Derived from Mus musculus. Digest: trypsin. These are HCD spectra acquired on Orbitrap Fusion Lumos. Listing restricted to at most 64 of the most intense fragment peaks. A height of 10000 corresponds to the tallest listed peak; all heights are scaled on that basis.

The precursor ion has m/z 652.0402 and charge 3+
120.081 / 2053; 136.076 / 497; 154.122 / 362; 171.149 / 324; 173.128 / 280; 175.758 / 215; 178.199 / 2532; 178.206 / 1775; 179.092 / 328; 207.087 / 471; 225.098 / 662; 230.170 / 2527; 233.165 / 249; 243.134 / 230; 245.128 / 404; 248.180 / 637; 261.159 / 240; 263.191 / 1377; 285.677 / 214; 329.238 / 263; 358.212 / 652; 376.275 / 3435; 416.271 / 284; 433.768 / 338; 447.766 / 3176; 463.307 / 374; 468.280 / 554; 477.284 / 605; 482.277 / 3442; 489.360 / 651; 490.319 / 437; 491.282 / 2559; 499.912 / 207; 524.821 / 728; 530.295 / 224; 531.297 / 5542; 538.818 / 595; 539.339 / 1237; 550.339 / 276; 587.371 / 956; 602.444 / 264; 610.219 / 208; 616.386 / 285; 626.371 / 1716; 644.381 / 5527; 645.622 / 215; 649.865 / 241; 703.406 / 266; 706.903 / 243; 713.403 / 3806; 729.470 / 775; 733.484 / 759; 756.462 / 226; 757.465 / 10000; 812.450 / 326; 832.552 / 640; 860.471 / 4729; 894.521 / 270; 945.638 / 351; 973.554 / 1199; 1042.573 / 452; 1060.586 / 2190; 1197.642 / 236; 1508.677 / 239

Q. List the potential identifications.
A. [TMT6plex]-VSDILHSIFSSYK[TMT6plex] [confident, 99%]

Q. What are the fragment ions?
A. 120.081 is immonium F; 136.076 is immonium Y; 207.087 is internal HS-18; 225.098 is internal HS; 230.170 is intact tag; 233.165 is internal IF-28; 261.159 is internal IF; 329.238 is b1; 376.275 is y1; 416.271 is b2; 447.766 is b6^2; 482.277 is b7-18^2; 491.282 is b7^2; 531.297 is b3; 538.818 is b8-18^2; 539.339 is y2; 616.386 is a4; 626.371 is y3; 644.381 is b4; 703.406 is y10-18^2; 713.403 is y4; 729.470 is a5; 757.465 is b5; 860.471 is y5; 894.521 is b6; 973.554 is y6; 1042.573 is y7-18; 1060.586 is y7; 1197.642 is y8

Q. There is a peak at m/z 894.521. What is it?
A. The annotation at m/z 894.521 is b6, which stands for the first 6 residues (VSDILH), charge 1+.

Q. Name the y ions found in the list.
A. y1, y2, y3, y4, y5, y6, y7 and y8.

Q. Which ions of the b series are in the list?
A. b1, b2, b3, b4, b5, b6 and b7.